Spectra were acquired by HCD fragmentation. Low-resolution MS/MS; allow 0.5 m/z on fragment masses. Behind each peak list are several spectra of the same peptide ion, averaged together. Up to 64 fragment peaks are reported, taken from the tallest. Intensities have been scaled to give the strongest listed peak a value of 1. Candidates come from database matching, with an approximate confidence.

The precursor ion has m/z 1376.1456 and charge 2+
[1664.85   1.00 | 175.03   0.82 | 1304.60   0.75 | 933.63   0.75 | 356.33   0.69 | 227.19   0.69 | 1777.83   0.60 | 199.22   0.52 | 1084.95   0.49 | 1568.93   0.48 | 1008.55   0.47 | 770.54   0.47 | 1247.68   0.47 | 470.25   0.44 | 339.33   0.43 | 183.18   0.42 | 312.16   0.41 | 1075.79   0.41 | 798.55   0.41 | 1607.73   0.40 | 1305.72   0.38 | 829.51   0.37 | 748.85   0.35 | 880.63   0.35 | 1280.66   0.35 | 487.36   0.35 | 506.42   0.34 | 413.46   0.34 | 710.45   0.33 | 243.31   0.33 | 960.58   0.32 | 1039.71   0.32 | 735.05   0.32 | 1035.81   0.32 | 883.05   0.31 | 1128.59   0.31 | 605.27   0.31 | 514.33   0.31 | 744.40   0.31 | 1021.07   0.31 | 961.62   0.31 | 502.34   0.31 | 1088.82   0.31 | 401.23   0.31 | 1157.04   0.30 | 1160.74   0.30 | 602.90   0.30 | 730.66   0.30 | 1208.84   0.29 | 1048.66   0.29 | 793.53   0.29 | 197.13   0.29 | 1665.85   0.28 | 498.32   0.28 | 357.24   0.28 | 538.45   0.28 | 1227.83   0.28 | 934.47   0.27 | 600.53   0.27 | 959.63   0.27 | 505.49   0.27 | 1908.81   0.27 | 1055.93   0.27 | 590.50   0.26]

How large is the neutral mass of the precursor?
2750.277 Da, found by subtracting 1.00728 from the m/z and multiplying the difference by 2.

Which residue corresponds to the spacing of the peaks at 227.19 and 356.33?
Spacing 129.14 -> glutamate (E), residue mass 129.04.

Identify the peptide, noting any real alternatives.
- IIEINPYMLGTMAGGAADC[Carbamidomethyl]QFWHR	secure, 99%

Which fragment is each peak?
* 175.03 = y1
* 312.16 = y2
* 498.32 = y3
* 933.63 = y6
* 1048.66 = y7
* 1247.68 = y10
* 1304.60 = y11
* 1607.73 = y14
* 1664.85 = y15
* 1777.83 = y16
* 1908.81 = y17
* 1084.95 = y19(2+)
* 227.19 = b2
* 356.33 = b3
* 1227.83 = b11-18
* 199.22 = a2
* 934.47 = y6 isotope
* 1305.72 = y11 isotope
* 1665.85 = y15 isotope

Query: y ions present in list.
y1, y2, y3, y6, y7, y10, y11, y14, y15, y16, y17 and y19.

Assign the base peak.
Assignment for m/z 1664.85: y15, i.e. the last 15 residues (GTMAGGAADCQFWHR), charge 1+.

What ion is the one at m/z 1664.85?
The peak at m/z 1664.85 is y15: the last 15 residues (GTMAGGAADCQFWHR), charge 1+.